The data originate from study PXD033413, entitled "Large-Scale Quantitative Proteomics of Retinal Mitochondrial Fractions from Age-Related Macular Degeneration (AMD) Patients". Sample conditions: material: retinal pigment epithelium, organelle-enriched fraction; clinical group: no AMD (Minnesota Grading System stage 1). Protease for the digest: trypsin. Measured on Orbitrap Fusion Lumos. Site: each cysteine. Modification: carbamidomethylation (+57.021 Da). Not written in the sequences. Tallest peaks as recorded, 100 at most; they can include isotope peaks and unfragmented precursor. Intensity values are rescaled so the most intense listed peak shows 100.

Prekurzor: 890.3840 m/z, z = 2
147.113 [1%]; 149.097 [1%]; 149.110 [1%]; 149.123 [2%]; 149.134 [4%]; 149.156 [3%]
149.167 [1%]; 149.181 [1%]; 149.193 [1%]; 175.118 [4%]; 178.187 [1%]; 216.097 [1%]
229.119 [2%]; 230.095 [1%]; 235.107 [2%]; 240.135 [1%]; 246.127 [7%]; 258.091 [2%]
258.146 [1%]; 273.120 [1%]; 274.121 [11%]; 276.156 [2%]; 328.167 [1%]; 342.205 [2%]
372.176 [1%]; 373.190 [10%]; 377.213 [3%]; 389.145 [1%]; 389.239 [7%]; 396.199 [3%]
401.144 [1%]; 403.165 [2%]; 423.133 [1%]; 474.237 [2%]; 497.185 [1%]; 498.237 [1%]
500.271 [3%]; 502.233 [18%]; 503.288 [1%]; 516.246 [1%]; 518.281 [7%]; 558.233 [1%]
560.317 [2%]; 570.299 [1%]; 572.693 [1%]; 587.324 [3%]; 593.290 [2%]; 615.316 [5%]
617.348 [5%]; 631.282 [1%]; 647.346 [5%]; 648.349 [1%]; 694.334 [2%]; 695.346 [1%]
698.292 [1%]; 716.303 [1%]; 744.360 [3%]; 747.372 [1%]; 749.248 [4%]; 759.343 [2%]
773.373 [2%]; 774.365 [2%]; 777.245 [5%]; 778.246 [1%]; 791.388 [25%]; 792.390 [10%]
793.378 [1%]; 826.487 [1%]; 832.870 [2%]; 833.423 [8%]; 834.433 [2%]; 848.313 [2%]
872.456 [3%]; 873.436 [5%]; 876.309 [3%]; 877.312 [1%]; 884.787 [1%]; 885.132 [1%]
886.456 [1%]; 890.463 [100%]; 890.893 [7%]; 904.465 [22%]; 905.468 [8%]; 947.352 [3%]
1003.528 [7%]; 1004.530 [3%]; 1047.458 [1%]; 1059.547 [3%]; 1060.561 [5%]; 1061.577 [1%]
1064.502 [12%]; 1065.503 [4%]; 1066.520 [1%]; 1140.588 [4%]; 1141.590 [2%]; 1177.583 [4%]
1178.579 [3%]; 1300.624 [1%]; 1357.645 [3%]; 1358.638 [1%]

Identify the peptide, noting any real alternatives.
DFCGCHVAWSGSQLR (0.99)

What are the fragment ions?
175.118: y1, 235.107: a2, 273.120: int GSQ, 423.133: b3, 503.288: y4, 560.317: y5, 647.346: y6, 648.349: y6 isotope, 749.248: a6, 759.343: y13 2+, 777.245: b6, 778.246: b6 isotope, 832.870: y14 2+, 833.423: y7, 834.433: y7 isotope, 848.313: a7, 876.309: b7, 877.312: b7 isotope, 886.456: y8-H2O, 904.465: y8, 905.468: y8 isotope, 947.352: b8, 1003.528: y9, 1004.530: y9 isotope, 1140.588: y10, 1141.590: y10 isotope, 1300.624: y11, 1357.645: y12, 1358.638: y12 isotope

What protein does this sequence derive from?
Alpha-N-acetylglucosaminidase (NAGLU, P54802), residues 95 to 109.